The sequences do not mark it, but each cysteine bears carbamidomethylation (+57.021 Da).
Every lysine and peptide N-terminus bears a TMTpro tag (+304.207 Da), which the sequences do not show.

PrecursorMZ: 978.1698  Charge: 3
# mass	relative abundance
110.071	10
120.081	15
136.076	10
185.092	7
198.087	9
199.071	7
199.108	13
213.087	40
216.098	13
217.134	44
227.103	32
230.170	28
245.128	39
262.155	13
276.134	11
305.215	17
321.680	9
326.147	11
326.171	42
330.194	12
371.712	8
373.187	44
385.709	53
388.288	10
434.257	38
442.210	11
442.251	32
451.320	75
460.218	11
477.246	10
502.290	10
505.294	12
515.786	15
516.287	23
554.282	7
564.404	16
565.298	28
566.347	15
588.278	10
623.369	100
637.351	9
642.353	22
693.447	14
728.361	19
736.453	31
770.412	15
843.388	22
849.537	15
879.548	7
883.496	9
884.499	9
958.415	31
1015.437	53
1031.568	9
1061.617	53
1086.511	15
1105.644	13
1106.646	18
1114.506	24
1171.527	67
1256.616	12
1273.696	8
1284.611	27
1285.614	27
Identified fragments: y1 = 451.320, y2 = 566.347, y3 = 623.369, y4 = 736.453, y5 = 849.537, y7 = 1061.617, b1 = 434.257, b2 = 565.298, b3 = 728.361, b4 = 843.388, b5 = 958.415, b6 = 1015.437, b7 = 1114.506, b8 = 1171.527, b9 = 1284.611, a7 = 1086.511, a9 = 1256.616, int PD-CO = 185.092, int QS-H2O = 198.087, int PD = 213.087, int QS = 216.098, int PF-CO = 217.134, int PF = 245.128, int FQ = 276.134, int PDL = 326.171, int PFQ = 373.187, int PFQS = 460.218, int PFQSQ = 588.278, Imm-F = 120.081, Imm-Y = 136.076, cleaved tag = 305.215, b9+i = 1285.614
Rank 1: EMYDDGVGLPFQSQPDLIGDK
Confidence: 0.99
Runners-up: -
Elemental formula: C118[13C]14H204N26[15N]4O42S | Theoretical neutral mass: 2931.4821 Da | Mass error: +1.9 ppm | Intensity explained: 67% | Cleavages seen: 15 of 20 | Source protein: Protein O-GlcNAcase (OGA, O60502) | Residues: 734-754 | Organism: Homo sapiens | Neutral mass: 2931.488 Da

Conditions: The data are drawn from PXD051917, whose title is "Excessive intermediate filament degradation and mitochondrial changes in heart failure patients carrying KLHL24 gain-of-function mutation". Sampled organism(s): Homo sapiens. The digesting enzyme was trypsin. Instrument: Orbitrap Exploris 480, HCD.